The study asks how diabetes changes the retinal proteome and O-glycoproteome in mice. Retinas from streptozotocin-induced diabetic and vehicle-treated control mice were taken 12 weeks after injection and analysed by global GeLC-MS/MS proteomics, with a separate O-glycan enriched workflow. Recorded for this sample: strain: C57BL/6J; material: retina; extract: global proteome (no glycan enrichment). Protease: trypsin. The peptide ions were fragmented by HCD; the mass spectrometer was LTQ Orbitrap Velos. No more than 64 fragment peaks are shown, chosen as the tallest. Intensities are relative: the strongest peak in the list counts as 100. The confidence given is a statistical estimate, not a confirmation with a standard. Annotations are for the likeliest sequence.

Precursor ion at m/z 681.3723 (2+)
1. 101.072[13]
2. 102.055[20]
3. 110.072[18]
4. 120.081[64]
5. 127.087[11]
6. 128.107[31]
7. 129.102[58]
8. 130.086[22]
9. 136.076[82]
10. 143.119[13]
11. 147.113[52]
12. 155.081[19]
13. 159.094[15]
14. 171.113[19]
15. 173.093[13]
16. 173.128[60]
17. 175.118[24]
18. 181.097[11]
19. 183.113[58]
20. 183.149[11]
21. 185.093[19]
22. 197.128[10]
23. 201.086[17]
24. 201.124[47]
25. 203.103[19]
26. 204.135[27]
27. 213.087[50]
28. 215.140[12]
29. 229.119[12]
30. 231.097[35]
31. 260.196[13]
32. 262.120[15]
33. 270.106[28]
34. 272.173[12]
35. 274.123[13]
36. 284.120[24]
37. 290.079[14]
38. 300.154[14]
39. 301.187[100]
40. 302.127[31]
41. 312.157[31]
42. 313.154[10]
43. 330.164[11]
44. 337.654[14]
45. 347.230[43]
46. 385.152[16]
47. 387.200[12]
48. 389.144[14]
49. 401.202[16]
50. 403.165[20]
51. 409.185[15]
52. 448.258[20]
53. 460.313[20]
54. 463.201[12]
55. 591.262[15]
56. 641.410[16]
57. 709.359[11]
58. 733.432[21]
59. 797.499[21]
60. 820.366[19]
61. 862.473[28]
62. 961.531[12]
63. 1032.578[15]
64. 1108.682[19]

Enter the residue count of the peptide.
A total of 12 residues.

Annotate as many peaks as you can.
* 102.06 = imm E
* 129.10 = y1-H2O
* 130.09 = y1-NH3
* 147.11 = y1
* 173.13 = a2
* 183.11 = b2-H2O
* 201.12 = b2
* 260.20 = y2
* 300.15 = internal EAV
* 312.16 = b3-H2O
* 330.16 = b3
* 347.23 = y3
* 385.15 = internal EC[Carbamidomethyl]L-H2O
* 401.20 = b4
* 403.17 = internal EC[Carbamidomethyl]L
* 460.31 = y4
* 733.43 = y6
* 862.47 = y7
* 961.53 = y8
* 1032.58 = y9

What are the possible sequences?
* VTEAVEC[Carbamidomethyl]LLSLK 99%